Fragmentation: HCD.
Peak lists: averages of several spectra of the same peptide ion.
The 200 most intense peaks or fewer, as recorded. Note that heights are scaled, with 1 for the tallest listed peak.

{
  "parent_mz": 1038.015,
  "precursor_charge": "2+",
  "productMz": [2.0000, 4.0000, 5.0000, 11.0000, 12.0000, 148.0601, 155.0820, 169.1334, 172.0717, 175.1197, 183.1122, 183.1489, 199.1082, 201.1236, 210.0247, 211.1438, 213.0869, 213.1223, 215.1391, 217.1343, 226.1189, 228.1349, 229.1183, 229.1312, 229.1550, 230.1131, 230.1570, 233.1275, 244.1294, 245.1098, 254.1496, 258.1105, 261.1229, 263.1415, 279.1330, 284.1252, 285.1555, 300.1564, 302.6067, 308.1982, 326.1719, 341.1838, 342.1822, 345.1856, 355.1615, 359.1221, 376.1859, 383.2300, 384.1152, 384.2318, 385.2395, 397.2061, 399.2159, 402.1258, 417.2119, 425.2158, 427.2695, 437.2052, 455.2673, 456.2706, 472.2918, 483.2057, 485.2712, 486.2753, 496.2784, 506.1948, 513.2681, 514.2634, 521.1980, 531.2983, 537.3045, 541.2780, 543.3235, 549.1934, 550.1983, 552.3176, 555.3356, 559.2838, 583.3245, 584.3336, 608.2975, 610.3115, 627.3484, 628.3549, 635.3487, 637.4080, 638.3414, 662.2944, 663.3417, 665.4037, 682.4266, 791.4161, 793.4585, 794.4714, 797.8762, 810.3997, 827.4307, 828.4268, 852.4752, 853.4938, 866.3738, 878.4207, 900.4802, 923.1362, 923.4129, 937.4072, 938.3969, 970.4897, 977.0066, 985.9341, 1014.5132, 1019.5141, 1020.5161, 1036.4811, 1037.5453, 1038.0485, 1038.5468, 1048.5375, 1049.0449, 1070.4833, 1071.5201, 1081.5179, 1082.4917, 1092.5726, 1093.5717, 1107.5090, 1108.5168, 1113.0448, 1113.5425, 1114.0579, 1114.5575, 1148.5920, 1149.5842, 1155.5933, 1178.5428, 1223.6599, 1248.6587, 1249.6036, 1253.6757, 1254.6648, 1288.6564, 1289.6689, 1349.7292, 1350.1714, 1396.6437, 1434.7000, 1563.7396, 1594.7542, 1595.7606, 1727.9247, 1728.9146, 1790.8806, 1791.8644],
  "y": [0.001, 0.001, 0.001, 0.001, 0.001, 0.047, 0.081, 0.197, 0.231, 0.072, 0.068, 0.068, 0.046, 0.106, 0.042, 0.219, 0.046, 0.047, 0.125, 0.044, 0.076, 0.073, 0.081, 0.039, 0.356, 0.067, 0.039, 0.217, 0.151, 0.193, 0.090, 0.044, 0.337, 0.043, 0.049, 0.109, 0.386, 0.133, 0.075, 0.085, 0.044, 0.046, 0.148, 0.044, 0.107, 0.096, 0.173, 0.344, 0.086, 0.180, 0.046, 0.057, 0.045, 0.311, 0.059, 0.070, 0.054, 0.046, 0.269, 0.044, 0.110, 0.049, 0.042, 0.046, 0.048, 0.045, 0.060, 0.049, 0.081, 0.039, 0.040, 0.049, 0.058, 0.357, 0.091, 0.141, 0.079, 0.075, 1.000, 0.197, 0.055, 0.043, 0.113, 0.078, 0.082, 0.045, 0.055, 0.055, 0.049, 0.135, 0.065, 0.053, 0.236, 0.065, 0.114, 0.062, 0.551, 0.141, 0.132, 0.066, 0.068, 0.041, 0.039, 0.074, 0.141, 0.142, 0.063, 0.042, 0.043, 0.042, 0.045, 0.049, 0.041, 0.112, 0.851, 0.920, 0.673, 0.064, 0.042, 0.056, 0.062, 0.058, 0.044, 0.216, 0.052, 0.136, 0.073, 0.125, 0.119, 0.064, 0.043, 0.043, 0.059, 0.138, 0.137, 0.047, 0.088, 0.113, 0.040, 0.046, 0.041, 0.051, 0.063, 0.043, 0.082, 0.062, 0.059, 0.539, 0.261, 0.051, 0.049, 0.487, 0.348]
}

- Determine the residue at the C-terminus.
  It is arginine (R).

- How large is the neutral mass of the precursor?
  By the relation M = (m/z − 1.00728) × 2, M is 2074.015 Da.

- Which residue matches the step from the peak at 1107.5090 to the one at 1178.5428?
  They sit 71.0338 apart, and that matches alanine (A) (residue mass 71.0371).

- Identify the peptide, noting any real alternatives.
  1. NGIPVPTFAAAVAYYDSYR 99%

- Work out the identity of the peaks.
  * 175.1197 = y(1)
* 425.2158 = y(3)
* 866.3738 = y(6)
* 937.4072 = y(7)
* 1107.5090 = y(9)
* 1178.5428 = y(10)
* 1249.6036 = y(11)
* 1396.6437 = y(12)
* 1594.7542 = y(14)
* 797.8762 = y(14)^2
* 1790.8806 = y(16)
* 172.0717 = b(2)
* 285.1555 = b(3)
* 938.3969 = y(7) iso1
* 1108.5168 = y(9) iso1
* 1595.7606 = y(14) iso1
* 1791.8644 = y(16) iso1

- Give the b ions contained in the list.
  b2 and b3.